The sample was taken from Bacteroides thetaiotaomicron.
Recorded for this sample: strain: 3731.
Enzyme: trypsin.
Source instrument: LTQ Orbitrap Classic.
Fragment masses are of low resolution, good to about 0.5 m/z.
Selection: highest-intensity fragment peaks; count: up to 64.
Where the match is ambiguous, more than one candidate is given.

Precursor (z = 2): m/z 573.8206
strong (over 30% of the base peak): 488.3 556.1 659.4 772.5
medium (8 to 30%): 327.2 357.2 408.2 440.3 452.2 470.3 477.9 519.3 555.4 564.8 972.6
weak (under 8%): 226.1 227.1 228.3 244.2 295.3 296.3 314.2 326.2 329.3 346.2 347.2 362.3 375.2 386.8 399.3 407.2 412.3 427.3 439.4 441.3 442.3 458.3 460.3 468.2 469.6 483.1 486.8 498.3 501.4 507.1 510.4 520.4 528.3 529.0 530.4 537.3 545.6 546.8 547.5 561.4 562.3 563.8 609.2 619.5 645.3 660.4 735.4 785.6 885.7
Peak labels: y3 +TNK 362.3, y5 +SI 562.3, y6 +P 659.4, y7 +L 772.5, y9 +SI 972.6, y9++ 486.8, y10++ +S 530.4, b4 375.2, b5 +L 488.3, b8 +PSI 785.6, y4-NH3 458.3, y9-H2O++ 477.9, b4-H2O 357.2, b5-H2O 470.3, a4 347.2, a5 460.3, p-H2O++ 564.8, y6 13C 660.4
Top hit: SSSILPSITNK
Confidence: 99%
Elemental formula: C49H87N13O18 | Error: -2.2 ppm | Share of listed intensity explained: 54% | Backbone bonds with an ion: 6 of 10 | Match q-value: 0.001 | Observed mass: 1145.627 Da | Order not fixed by the main ion series: S3-I4, S7-I8, T9-K11